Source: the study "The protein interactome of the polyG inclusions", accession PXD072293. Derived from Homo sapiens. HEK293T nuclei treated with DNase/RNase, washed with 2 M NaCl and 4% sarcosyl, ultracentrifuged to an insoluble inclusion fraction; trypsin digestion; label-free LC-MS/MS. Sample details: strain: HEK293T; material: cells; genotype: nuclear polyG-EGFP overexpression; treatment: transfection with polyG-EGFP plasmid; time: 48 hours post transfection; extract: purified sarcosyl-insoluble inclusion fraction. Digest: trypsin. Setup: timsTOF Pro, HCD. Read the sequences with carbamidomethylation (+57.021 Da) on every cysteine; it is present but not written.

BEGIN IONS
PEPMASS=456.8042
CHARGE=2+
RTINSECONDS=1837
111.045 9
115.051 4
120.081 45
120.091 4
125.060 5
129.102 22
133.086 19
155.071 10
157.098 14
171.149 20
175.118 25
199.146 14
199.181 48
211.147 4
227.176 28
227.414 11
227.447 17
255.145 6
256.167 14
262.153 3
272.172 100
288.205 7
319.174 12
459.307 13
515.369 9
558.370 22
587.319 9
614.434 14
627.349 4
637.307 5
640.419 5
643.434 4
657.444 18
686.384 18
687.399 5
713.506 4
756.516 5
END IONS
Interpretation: GVVVVIK[+43.0058]R (very likely)
Chemical formula: C41H77N13O10
Calculated mass: 911.5916 Da
Mass error: +2.4 ppm
Share of listed intensity explained: 24%
Backbone bonds with an ion: 5 of 7
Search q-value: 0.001
Species: Homo sapiens
Stretches of unproven order: G1-V2, I6-K7
Peaks accounted for: 129.102 -> a2, 157.098 -> b2, 175.118 -> y1, 256.167 -> b3, 459.307 -> y3, 558.370 -> y4, 640.419 -> y5-NH3, 657.444 -> y5, 756.516 -> y6